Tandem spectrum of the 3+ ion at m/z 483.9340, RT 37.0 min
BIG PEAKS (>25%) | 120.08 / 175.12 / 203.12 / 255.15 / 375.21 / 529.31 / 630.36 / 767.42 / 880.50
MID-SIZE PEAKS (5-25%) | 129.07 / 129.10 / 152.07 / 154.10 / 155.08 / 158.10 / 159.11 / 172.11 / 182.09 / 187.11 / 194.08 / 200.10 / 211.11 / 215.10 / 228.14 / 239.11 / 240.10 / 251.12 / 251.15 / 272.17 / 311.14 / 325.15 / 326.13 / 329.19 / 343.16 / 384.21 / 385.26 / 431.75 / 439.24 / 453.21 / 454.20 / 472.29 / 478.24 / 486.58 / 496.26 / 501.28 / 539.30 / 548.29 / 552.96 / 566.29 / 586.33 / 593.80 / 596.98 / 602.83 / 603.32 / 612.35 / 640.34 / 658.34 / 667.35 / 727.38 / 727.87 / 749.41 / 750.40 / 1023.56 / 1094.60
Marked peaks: 172.11 is QA-CO internal, 175.12 is y1+, 187.11 is AE(me)-CO internal, 200.10 is QA internal, 211.11 is b2-NH3+, 215.10 is AE(me) internal, 228.14 is b2+, 239.11 is HT internal, 251.15 is LH internal, 255.15 is y2-NH3+, 272.17 is y2+, 325.15 is QAE(me)-H2O internal, 343.16 is QAE(me) internal, 375.21 is y7-H2O++, 384.21 is y7++, 385.26 is y3+, 431.75 is y8-H2O++, 472.29 is y4+, 529.31 is y5+, 602.83 is y11-H2O++, 603.32 is y11-NH3++, 612.35 is y6-H2O+, 630.36 is y6+, 667.35 is y12-NH3++, 749.41 is y7-H2O+, 750.40 is y7-NH3+, 767.42 is y7+, 880.50 is y8+, 1023.56 is y9+, 1094.60 is y10+
Ranked matches:
  VQQAE(me)LHTGSLPR | 90%
Mods: methylation on E5
Formula: C62H104N20O20
Calculated mass: 1448.7736 Da
Precursor mass error: +4.5 ppm
Explained intensity: 61%
Bond coverage: 11 of 12
Source protein: Acetyl-CoA carboxylase 1 (ACACA, Q13085)
Protein positions: 826-838
Organism: Homo sapiens

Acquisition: Sample: Homo sapiens. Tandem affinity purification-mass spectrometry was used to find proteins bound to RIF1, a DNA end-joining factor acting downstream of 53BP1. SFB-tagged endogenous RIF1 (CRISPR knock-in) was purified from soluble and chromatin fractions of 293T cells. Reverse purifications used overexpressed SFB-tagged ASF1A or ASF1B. Digested with trypsin. Acquisition details: instrument Q Exactive HF, fragmentation HCD.